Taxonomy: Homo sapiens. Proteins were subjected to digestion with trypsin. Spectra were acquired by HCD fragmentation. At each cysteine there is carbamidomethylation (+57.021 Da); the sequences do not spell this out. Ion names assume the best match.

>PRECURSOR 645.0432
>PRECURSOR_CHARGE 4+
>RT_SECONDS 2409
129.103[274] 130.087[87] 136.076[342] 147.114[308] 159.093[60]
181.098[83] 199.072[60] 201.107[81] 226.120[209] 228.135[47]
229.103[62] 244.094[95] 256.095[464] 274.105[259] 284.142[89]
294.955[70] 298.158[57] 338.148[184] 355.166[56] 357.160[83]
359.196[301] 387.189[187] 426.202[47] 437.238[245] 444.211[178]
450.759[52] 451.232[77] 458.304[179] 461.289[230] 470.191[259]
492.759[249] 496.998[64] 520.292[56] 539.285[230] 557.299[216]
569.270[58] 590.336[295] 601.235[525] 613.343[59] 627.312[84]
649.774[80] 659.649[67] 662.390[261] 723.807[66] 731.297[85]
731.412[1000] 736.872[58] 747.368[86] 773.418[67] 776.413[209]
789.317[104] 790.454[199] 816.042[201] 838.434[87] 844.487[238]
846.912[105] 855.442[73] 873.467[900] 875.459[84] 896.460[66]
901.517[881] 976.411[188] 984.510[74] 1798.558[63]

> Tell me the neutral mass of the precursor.
2576.144 Da, obtained as 4 × (m/z − 1.00728).

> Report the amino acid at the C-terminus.
Lysine (K).

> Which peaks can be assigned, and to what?
873.467 y6, 601.235 b5, 136.076 imm(Y), 147.114 y1, 590.336 y4, 129.103 y1-18, 470.191 internal PQED, 492.759 y7-17(2+), 437.238 y6(2+), 461.289 y3, 776.413 y5, 816.042 y19(3+), 130.087 y1-17, 731.297 b12(2+), 357.160 b3, 201.107 a2, 649.774 b11(2+), 984.510 y7-17, 659.649 y15(3+), 229.103 b2, 159.093 imm(W), 355.166 internal PQE

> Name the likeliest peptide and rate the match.
MPQEDERPADEYDQPWEWKK, 0.99

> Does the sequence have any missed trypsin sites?
Number missed: 1, directly after K19.

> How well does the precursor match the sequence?
The error is +6.2 ppm relative to the theoretical m/z of 645.0392.

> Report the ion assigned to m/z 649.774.
m/z 649.774 corresponds to b11(2+), i.e. the first 11 residues (MPQEDERPADE), charge 2+.